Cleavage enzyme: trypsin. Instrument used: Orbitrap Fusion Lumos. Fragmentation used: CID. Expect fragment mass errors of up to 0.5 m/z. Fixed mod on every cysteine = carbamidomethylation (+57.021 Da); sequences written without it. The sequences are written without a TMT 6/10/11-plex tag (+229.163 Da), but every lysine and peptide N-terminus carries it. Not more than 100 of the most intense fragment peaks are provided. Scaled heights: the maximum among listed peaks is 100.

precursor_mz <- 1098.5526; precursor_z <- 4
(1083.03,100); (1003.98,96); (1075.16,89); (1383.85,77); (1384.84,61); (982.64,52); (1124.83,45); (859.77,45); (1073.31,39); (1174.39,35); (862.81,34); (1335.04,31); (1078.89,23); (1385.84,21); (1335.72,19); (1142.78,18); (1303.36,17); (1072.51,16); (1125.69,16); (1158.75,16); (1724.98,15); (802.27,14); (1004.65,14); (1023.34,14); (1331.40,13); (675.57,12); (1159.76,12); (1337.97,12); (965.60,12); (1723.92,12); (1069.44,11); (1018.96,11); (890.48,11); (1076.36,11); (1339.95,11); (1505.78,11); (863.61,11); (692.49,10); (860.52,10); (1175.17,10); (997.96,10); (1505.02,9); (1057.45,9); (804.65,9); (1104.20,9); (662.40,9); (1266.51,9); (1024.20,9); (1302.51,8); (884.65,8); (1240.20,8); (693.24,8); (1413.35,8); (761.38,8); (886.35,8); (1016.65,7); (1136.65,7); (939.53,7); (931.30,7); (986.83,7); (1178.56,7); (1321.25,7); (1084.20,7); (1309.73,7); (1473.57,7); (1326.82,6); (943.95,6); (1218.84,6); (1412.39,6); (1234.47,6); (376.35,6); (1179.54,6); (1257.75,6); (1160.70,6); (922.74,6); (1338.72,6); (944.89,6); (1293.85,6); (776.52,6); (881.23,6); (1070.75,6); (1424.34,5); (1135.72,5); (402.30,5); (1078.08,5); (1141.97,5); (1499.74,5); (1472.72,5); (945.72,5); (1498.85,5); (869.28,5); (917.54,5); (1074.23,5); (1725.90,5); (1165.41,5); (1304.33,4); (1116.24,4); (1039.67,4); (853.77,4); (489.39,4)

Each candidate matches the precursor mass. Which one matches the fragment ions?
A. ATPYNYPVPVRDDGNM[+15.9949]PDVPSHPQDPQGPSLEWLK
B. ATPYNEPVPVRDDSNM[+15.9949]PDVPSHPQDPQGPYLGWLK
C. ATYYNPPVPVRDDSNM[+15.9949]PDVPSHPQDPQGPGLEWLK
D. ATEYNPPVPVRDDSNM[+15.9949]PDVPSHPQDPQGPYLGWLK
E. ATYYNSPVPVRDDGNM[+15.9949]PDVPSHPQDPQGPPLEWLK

A, which is ATPYNYPVPVRDDGNM[+15.9949]PDVPSHPQDPQGPSLEWLK. Count the b and y ions that match: 36 for A, 10 for B, 17 for C, 8 for D and 16 for E.

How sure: 0.99
Ion assignments: 376.35 (y1), 402.30 (b2), 489.39 (y2), 662.40 (b4), 675.57 (y3), 692.49 (y10++), 776.52 (b5), 802.27 (b12++), 804.65 (y4), 859.77 (b13++), 862.81 (y13++), 890.48 (b22+++), 917.54 (y5), 939.53 (b6), 1004.65 (y6), 1018.96 (b16++), 1023.34 (y16++), 1072.51 (y17++), 1078.89 (b27+++), 1124.83 (b18++), 1135.72 (b8), 1158.75 (y8), 1159.76 (y8 M+1), 1174.39 (b19++), 1178.56 (y19++), 1266.51 (b21++), 1335.04 (b22++), 1337.97 (y22++), 1383.85 (y10), 1384.84 (y10 M+1), 1498.85 (y11), 1499.74 (y11 M+1), 1505.02 (b25++), 1723.92 (y13), 1724.98 (y13 M+1)